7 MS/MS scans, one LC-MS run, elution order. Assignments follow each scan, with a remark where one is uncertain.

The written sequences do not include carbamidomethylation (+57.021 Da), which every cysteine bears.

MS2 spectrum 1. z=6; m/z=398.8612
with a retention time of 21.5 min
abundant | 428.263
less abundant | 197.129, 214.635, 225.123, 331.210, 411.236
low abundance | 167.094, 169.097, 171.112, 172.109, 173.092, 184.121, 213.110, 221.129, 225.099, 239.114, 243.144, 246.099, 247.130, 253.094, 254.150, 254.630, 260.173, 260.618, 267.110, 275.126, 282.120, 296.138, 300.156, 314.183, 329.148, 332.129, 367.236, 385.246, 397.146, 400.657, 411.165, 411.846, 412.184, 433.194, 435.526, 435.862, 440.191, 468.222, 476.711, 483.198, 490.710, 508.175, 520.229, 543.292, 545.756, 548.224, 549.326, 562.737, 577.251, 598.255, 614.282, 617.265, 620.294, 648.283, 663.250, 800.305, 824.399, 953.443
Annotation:
PA internal 169.097
LG internal 171.112
y1-NH3 172.109
TA internal 173.092
y4 2+ 214.635
SH internal 225.099
b2-H2O 225.123
HE-CO internal 239.114
y2-NH3 243.144
HH-CO internal 247.130
HD internal 253.094
y2 260.173
HE internal 267.110
HH internal 275.126
GSH internal 282.120
HSA internal 296.138
b3 300.156
y3-NH3 314.183
y3 331.210
LGIT internal 385.246
SGHD internal 397.146
HESG internal 411.165
y4-NH3 411.236
HHH internal 412.184
y4 428.263
HSAH internal 433.194
y9-H2O 2+ 468.222
y5 543.292
y10 2+ 545.756
y11 2+ 614.282
y8 824.399
y9 953.443
Sequences that fit:
- ELGITAGSHSAHHHESGHDPAAR(me) [toss-up, 40%]
- none of these [toss-up, 60%]
Measured neutral mass: 2387.124 Da

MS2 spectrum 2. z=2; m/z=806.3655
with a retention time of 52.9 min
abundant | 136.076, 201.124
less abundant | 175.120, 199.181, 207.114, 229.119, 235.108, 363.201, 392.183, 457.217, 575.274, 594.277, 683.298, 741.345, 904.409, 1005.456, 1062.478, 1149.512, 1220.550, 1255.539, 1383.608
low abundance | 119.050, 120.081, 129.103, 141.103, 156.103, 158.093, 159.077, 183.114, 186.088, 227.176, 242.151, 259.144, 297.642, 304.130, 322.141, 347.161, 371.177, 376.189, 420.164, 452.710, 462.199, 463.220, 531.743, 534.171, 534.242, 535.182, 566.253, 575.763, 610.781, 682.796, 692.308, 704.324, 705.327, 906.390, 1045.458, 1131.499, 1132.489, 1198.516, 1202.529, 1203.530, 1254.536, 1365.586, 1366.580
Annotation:
immonium F 120.081
immonium Y 136.076
y1-NH3 158.093
AS internal 159.077
y1 175.120
GGA internal 186.088
a2 201.124
YA-CO internal 207.114
b2 229.119
YA internal 235.108
YAS-H2O internal 304.130
YAS internal 322.141
y7 2+ 371.177
b3 392.183
y8 2+ 452.710
y5 457.217
b4 463.220
y10 2+ 531.743
y11-H2O 2+ 566.253
y6 594.277
y12 2+ 610.781
y13-H2O 2+ 683.298
y13 2+ 692.308
y7 741.345
y8 904.409
y9 1005.456
y10-NH3 1045.458
y10 1062.478
y11-H2O 1131.499
y11-NH3 1132.489
y11 1149.512
y12-H2O 1202.529
y12-NH3 1203.530
y12 1220.550
b13 1366.580
y13 1383.608
Sequences that fit:
- DIYASGTYFHD(-h2o)GGAR [very likely, 85%]
- none of these [long shot, 15%]
PTMs: dehydration on D11
Precursor error: +3.1 ppm
Measured neutral mass: 1610.716 Da

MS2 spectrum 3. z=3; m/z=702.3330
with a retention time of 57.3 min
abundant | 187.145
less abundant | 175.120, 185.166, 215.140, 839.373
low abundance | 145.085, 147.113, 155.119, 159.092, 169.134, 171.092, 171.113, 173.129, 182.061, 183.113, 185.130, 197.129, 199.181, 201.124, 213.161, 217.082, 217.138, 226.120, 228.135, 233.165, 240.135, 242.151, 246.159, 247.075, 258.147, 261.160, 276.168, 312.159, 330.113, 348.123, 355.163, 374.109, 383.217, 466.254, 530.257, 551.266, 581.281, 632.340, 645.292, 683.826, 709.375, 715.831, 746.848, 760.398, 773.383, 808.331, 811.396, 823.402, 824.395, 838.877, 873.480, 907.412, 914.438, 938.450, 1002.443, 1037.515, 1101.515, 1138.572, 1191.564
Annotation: -
Sequences that fit: not identified
Measured neutral mass: 2103.977 Da

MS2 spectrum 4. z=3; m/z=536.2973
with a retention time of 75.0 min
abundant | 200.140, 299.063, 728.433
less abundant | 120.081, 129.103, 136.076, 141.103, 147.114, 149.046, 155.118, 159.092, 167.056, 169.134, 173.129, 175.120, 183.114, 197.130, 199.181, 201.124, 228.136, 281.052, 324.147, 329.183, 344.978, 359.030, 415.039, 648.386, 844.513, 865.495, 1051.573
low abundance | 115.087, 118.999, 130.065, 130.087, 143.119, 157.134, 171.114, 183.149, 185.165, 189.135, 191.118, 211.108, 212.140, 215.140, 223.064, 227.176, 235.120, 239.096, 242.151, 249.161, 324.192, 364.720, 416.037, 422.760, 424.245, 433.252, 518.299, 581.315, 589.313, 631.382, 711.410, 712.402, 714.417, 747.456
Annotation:
immonium W 159.092
y1 175.120
a2 200.140
b2-NH3 211.108
b2 228.136
SIQ internal 329.183
y6 2+ 364.720
y7-H2O 2+ 424.245
y7 2+ 433.252
y4 518.299
y9-H2O 2+ 581.315
y5 631.382
y6-NH3 711.410
y6 728.433
y7 865.495
y8 1051.573
Sequences that fit:
- NISIQWHPLSLE(me)R [likely, 75%]
- NISIQWHPLSLER(me) [long shot, 10%]
- none of these [long shot, 15%]
The fragments leave the site open.
Measured neutral mass: 1605.870 Da

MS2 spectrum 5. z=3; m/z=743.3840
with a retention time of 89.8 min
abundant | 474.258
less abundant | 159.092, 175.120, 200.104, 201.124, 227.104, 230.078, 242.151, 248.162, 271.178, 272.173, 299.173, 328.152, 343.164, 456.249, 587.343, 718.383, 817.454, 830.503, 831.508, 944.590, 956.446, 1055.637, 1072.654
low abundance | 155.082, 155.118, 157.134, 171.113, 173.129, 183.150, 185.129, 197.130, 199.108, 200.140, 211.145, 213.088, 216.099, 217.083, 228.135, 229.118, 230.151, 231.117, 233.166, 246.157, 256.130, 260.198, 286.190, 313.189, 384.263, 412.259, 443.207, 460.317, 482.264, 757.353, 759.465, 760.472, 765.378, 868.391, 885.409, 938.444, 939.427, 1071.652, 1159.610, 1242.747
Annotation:
AL-CO internal 157.134
LP-CO internal 183.150
AL internal 185.129
PE-CO internal 199.108
b3 200.104
NI-CO internal 200.140
LP internal 211.145
NT internal 216.099
TD internal 217.083
PE internal 227.104
NI internal 228.135
y4-NH3 2+ 229.118
N(deam)N internal 230.078
y2-H2O 230.151
VM internal 231.117
y2 248.162
a4 271.178
b4 299.173
QAL internal 313.189
PET internal 328.152
LN(deam)N internal 343.164
y4-H2O 456.249
y4 474.258
y5 587.343
y6 718.383
b8 757.353
y7 817.454
b9-NH3 868.391
b9 885.409
b10-H2O 938.444
b10-NH3 939.427
b10 956.446
y10 1159.610
Sequences that fit:
- AAGVNTDQQALN(deam)NIVMLPETK [toss-up, 55%]
- AAGVNTDQQALNN(deam)IVMLPETK [toss-up, 40%]
The fragments leave the site open.
Measured neutral mass: 2227.130 Da

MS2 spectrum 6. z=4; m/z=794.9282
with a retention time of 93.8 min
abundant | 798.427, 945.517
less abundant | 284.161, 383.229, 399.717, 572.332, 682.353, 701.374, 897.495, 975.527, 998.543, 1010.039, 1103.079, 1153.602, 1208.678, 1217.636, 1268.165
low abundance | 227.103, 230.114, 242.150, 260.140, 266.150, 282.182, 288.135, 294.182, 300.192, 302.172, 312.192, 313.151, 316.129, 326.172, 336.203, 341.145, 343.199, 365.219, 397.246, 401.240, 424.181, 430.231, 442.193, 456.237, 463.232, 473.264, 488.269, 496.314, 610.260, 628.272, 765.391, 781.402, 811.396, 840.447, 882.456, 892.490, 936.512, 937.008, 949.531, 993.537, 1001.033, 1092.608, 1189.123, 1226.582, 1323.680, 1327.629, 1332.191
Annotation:
EP internal 227.103
QT internal 230.114
IQ internal 242.150
TW-CO internal 260.140
b3-H2O 282.182
IST-H2O internal 284.161
TW internal 288.135
PLT-H2O internal 294.182
b3 300.192
IST internal 302.172
PLT internal 312.192
WE internal 316.129
VPE internal 326.172
y2 336.203
TIQ internal 343.199
b4-H2O 383.229
y6 2+ 399.717
b4 401.240
STIQ internal 430.231
y3-NH3 456.237
PEVH internal 463.232
y3 473.264
b5-H2O 496.314
y4 572.332
PLGREE internal 682.353
y5 701.374
y6-NH3 781.402
y6 798.427
y14 2+ 840.447
y7 897.495
y16-H2O 2+ 936.512
y16-NH3 2+ 937.008
y16 2+ 945.517
y8 998.543
y17-H2O 2+ 1001.033
y17 2+ 1010.039
y18 2+ 1103.079
y19 2+ 1153.602
y20 2+ 1189.123
y10 1208.678
y21 2+ 1217.636
y22 2+ 1268.165
y23-NH3 2+ 1323.680
y23 2+ 1332.191
Sequences that fit:
- VISTIQTGATWEPLGREEPLTVPEVHFR(me) [very likely, 85%]
- none of these [long shot, 15%]
PTMs: methylation on R28
Precursor error: +5.4 ppm
Measured neutral mass: 3175.684 Da

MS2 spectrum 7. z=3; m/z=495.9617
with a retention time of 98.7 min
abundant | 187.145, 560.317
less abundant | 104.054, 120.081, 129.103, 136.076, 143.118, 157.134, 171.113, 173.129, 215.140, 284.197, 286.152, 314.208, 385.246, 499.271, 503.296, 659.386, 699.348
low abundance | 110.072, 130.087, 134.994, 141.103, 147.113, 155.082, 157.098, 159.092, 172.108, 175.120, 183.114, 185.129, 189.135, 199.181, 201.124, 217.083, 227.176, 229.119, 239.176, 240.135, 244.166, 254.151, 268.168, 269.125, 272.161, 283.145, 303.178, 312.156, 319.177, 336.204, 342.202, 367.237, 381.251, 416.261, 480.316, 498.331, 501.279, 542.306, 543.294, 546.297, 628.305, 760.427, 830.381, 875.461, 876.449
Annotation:
VG-CO internal 129.103
VA-CO internal 143.118
VG internal 157.098
AI-CO internal 157.134
VA internal 171.113
y1-NH3 172.108
TV-CO internal 173.129
TV-H2O internal 183.114
AI internal 185.129
a2 187.145
y1 189.135
IL-CO internal 199.181
TV internal 201.124
b2 215.140
DT internal 217.083
IL internal 227.176
LD internal 229.119
LVA internal 284.197
y2-NH3 286.152
y2 303.178
b3 314.208
ILD internal 342.202
b4-H2O 367.237
b4 385.246
y3 416.261
b5-H2O 480.316
b5 498.331
y4 503.296
y5-H2O 542.306
y5-NH3 543.294
y5 560.317
y6 659.386
y7 760.427
y8 875.461
Sequences that fit:
- TLVAILDTVGSINR(me) [very likely, 90%]
PTMs: methylation on R14
Precursor error: +4.7 ppm
Measured neutral mass: 1484.863 Da

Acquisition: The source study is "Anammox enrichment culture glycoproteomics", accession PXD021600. Species in the dataset: Candidatus Kuenenia stuttgartensis and Candidatus Brocadia sapporoensis. Recorded for this sample: material: enrichment culture biomass. Proteins were digested with trypsin. How were the spectra acquired? On Q Exactive, using HCD.